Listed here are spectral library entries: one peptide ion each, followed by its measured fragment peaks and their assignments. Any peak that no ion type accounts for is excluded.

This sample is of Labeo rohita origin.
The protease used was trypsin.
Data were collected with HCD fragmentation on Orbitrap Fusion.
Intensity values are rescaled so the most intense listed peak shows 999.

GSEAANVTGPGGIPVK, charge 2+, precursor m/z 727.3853
115.086,76 "internal-AA-CO"
127.049,120 "b2-H2O"
129.101,228 "y1-H2O"
130.086,68 "y1-NH3"
143.080,69 "internal-AA"
145.060,111 "b2"
147.112,263 "y1"
197.128,129 "internal-PV"
217.080,83 "internal-SE"
256.091,230 "b3-H2O"
274.102,201 "b3"
327.129,139 "b4-H2O"
343.232,973 "y3"
345.137,185 "b4"
398.167,105 "b5-H2O"
513.192,234 "b6-NH3"
612.261,221 "b7-NH3"
667.407,247 "y7"
724.429,461 "y8"
825.477,999 "y9"
924.542,306 "y10"
1038.583,515 "y11"
1109.616,216 "y12"
Confidence: very high, 99%

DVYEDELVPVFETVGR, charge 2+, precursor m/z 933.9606
120.079,93 "Imm-F"
136.074,153 "Imm-Y"
175.118,25 "y1"
187.106,56 "a2"
201.122,25 "internal-TV"
215.101,45 "b2"
232.139,24 "y2"
265.115,26 "internal-YE-CO"
293.111,60 "internal-YE"
358.158,43 "internal-DEL"
378.163,59 "b3"
408.137,107 "internal-YED"
432.258,34 "y4"
487.198,29 "internal-EDEL"
507.206,42 "b4"
537.179,45 "internal-YEDE"
561.295,22 "y5"
622.234,30 "b5"
708.362,31 "y6"
751.273,123 "b6"
836.363,21 "a7"
864.360,53 "b7"
887.460,37 "y8-NH3"
904.482,999 "y8"
1003.550,243 "y9"
1116.634,106 "y10"
1245.671,52 "y11"
1360.697,127 "y12"
1489.728,66 "y13"
Confidence: very high, 99%

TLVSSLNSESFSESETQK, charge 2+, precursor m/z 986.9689
120.080,64 "Imm-F"
129.101,83 "y1-H2O"
147.112,111 "y1"
187.143,643 "a2"
215.137,999 "b2"
314.205,177 "b3"
592.287,209 "y5"
808.361,269 "y7"
1042.457,297 "y9"
1171.507,225 "y10"
1258.526,288 "y11"
1372.584,474 "y12"
1485.649,253 "y13"
1572.686,189 "y14"
Confidence: very high, 99%